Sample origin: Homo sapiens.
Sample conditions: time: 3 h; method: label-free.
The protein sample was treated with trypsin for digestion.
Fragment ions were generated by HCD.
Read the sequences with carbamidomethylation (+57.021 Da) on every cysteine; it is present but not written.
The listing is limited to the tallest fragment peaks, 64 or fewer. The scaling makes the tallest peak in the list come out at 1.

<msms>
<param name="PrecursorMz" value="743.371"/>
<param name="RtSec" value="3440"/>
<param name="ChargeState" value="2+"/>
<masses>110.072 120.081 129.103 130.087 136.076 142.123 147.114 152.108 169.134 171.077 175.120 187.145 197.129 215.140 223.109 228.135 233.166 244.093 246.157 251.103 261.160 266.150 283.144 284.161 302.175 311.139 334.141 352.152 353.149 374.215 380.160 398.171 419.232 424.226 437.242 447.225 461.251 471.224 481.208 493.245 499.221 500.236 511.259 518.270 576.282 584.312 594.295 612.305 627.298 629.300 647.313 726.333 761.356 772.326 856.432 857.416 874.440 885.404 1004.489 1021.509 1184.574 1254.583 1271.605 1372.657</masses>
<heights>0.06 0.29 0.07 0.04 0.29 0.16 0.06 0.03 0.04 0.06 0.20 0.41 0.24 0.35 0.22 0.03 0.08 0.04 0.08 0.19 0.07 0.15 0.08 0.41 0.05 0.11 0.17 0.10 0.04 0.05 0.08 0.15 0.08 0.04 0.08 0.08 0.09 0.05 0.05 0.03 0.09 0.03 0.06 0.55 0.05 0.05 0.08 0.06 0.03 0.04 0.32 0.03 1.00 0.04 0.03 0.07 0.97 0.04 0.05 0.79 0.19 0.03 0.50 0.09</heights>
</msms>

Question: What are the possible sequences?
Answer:
- ITSYFLNEGSQAR 99%

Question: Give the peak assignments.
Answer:
  175.120 y1
  246.157 y2
  374.215 y3
  461.251 y4
  518.270 y5
  647.313 y6
  761.356 y7
  874.440 y8
  1021.509 y9
  511.259 y9 2+
  1184.574 y10
  1271.605 y11
  1372.657 y12
  215.140 b2
  302.175 b3
  612.305 b5
  629.300 y6-H2O
  856.432 y8-H2O
  857.416 y8-NH3
  1004.489 y9-NH3
  1254.583 y11-NH3
  627.298 y11-H2O 2+
  197.129 b2-H2O
  284.161 b3-H2O
  447.225 b4-H2O
  594.295 b5-H2O
  187.145 a2
  584.312 a5
  223.109 int(SY-CO)
  228.135 int(LN)
  233.166 int(FL-CO)
  244.093 int(NE)
  251.103 int(SY)
  261.160 int(FL)
  283.144 int(YF-CO)
  311.139 int(YF)
  334.141 int(TSY-H2O)
  352.152 int(TSY)
  380.160 int(SYF-H2O)
  398.171 int(SYF)
  424.226 int(YFL)
  499.221 int(TSYF)
  120.081 immonium F
  136.076 immonium Y

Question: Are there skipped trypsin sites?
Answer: None present.

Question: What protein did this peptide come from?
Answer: Ribonuclease H2 subunit A (RNASEH2A, O75792), residues 268 to 280.

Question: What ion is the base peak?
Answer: It is y7 at m/z 761.356: the last 7 residues (NEGSQAR), charge 1+.